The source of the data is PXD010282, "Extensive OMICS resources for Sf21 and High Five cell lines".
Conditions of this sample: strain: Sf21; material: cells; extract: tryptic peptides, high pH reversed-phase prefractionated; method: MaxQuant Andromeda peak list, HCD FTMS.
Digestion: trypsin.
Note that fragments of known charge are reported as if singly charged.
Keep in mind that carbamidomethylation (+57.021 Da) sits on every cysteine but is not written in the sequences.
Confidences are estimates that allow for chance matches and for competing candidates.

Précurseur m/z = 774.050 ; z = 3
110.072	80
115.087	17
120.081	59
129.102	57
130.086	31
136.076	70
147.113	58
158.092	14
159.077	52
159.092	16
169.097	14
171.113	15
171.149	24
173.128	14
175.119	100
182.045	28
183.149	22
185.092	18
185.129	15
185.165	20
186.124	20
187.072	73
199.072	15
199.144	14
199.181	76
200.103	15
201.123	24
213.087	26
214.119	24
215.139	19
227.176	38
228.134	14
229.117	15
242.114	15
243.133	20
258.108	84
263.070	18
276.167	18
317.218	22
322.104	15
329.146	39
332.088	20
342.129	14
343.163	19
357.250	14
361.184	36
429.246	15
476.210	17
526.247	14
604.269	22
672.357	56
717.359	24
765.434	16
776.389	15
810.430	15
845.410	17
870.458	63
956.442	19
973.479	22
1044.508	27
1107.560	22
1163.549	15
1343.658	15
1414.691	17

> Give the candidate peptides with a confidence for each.
DAAALAQQHAADLAQQLQDAN[+0.9840]R (0.98)

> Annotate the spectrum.
y1 at 175.12 | b3 at 258.11 | immonium H at 110.07 | b2 at 187.07 | a2 at 159.08 | b4 at 329.15 | y3 at 361.18 | y9 at 1044.51 | y6 at 717.36 | internal AAA at 214.12 | y8 at 973.48 | y5 at 604.27 | y8-NH3 at 956.44 | y13 at 1414.69 | y7 at 845.41 | y4 at 476.21 | y12 at 1343.66 | b12 at 1163.55 | y1-NH3 at 158.09

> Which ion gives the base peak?
The peak at m/z 175.119 is the ion y1, which here means the last residue (R), charge 1+.

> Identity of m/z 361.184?
That's y3 at m/z 361.184, in other words the last 3 residues (ANR), charge 1+.